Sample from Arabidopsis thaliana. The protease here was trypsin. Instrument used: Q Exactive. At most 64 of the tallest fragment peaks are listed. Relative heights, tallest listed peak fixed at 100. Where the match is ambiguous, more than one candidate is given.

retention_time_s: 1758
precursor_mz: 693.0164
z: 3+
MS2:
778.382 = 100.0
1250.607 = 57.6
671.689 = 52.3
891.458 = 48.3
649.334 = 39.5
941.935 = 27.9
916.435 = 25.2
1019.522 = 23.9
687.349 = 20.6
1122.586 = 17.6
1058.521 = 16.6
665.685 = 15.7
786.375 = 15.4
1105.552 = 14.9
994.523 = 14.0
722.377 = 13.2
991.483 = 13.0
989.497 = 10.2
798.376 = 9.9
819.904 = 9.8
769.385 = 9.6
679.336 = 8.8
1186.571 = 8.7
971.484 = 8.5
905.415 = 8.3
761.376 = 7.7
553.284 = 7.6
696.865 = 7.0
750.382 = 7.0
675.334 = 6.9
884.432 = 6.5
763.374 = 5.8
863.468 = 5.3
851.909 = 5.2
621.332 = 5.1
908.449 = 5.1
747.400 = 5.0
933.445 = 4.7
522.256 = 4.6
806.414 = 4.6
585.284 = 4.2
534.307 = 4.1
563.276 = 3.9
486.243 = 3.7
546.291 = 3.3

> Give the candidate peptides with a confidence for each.
RLTYDEIQSK[Carbamidomethyl]TYM[Oxidation]EVK
P(correct): 90%

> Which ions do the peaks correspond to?
  486.243 y7++
  522.256 y4
  534.307 b4
  585.284 y9-NH3++
  649.334 b5
  687.349 prec-NH3+++
  696.865 b11++
  722.377 y6-CH4SO
  750.382 a6
  763.374 y12-H2O++
  769.385 b12-H2O++
  778.382 b6
  786.375 y6
  851.909 b13++
  863.468 a7
  891.458 b7
  916.435 b14++
  971.484 y7
  994.523 y8-CH4SO
  1019.522 b8
  1058.521 y8
  1122.586 y9-CH4SO
  1186.571 y9